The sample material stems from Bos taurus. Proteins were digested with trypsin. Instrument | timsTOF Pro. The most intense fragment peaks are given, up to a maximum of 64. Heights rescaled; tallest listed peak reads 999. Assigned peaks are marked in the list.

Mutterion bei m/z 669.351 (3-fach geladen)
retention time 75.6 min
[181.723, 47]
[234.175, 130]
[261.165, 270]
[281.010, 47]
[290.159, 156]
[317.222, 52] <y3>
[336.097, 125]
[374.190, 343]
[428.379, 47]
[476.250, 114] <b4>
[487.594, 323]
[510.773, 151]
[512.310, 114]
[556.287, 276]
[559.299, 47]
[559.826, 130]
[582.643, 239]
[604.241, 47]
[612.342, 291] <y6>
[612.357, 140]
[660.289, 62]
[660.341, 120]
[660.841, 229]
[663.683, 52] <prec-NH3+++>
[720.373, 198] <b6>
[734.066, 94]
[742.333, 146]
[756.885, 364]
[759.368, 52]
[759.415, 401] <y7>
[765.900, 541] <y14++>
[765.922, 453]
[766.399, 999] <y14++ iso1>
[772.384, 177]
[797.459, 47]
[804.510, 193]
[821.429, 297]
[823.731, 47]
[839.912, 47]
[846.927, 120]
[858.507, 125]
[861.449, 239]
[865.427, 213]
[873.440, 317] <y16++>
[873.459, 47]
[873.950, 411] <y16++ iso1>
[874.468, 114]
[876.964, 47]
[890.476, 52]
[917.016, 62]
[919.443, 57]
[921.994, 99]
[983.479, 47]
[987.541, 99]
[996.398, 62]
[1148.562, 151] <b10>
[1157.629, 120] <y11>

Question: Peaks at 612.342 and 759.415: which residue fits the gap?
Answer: gap=147.073; residue=phenylalanine (F); residue mass=147.068

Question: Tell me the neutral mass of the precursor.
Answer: With 1.00728 as the proton mass, (m/z − 1.00728) × 3 = 2005.031 Da.

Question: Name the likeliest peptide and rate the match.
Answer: FLSQPFQ[Deamidated]VAEVFTGHLGK
Posterior probability: 0.95
Not ruled out: none close

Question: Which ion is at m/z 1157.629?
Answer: The ion observed at m/z 1157.629 is y11. It represents the last 11 residues (VAEVFTGHLGK), charge 1+.